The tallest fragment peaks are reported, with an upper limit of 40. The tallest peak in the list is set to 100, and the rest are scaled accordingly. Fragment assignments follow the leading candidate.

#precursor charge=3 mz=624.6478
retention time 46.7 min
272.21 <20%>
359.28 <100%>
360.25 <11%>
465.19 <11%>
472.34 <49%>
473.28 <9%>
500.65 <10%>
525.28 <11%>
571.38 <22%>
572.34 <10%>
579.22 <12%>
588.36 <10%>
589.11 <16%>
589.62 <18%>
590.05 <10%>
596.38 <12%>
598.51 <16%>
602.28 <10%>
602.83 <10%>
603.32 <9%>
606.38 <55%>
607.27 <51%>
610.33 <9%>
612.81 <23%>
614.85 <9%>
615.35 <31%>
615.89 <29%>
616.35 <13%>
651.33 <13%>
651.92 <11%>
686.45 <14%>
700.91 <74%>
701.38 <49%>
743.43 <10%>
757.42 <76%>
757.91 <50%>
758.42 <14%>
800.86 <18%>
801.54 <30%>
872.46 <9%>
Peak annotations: 272.21 [y2], 359.28 [y3], 472.34 [y4], 571.38 [y5], 872.46 [y7], 686.45 [b6], 743.43 [b7], 465.19 [b8^2+], 651.33 [b11^2+], 700.91 [b12^2+], 800.86 [b14^2+], 757.42 [y6 or b13^2+], 360.25 [y3 13C], 473.28 [y4 13C], 572.34 [y5 13C]
Peptide call: (cam)-ASLEDLGWADWVLSPR, 30%; alternatively ASLED(cam)LGWADWVLSPR, 20%; alternatively ASLE(cam)DLGWADWVLSPR, 15%; alternatively something unlisted, 35%
Precursor neutral mass: 1870.922 Da

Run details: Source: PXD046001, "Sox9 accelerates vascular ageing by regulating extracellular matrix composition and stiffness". The material is from Homo sapiens. The study asks how Sox9 and cellular senescence shape the composition of the extracellular matrix made by human vascular smooth muscle cells. Decellularized matrix from young primary cells (control or Sox9 overexpression) and from replicatively senescent cells was analysed by label-free proteomics, with two donor isolates per group. Conditions of this sample: strain: primary aortic vascular smooth muscle cells; material: decellularized extracellular matrix; genotype: control; treatment: EGFP control adenovirus; cell state: young (early passage). The sample was digested using trypsin. What were the spectra measured on? Orbitrap Fusion Lumos. The fragment scans are low resolution (about ±0.5 m/z).